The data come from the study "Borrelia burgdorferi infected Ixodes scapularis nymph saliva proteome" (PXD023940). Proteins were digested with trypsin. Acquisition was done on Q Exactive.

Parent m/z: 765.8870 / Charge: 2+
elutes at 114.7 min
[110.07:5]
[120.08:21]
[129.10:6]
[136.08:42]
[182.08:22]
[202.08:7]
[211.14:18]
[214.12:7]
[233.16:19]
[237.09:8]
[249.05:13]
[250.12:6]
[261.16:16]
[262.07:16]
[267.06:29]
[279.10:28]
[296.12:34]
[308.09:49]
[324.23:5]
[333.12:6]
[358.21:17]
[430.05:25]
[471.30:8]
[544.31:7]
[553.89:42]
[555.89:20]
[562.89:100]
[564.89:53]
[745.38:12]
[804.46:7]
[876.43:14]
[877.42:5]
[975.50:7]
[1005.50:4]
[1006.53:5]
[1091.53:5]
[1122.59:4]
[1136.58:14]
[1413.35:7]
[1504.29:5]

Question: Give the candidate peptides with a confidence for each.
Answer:
  IFPLLGYSNMVNY (99%)

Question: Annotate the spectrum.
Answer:
mz,ion
120.08,F immonium
136.08,Y immonium
182.08,y1
233.16,a2
261.16,b2
279.10,y2-NH3
296.12,y2
324.23,int(PLL)
333.12,int(SNM)
358.21,b3
471.30,b4
544.31,int(PLLGY)
804.46,b7
1136.58,b10

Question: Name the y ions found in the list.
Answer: y1 and y2.

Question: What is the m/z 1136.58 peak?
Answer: mz=1136.58; ion=b10; description=the first 10 residues (IFPLLGYSNM), charge 1+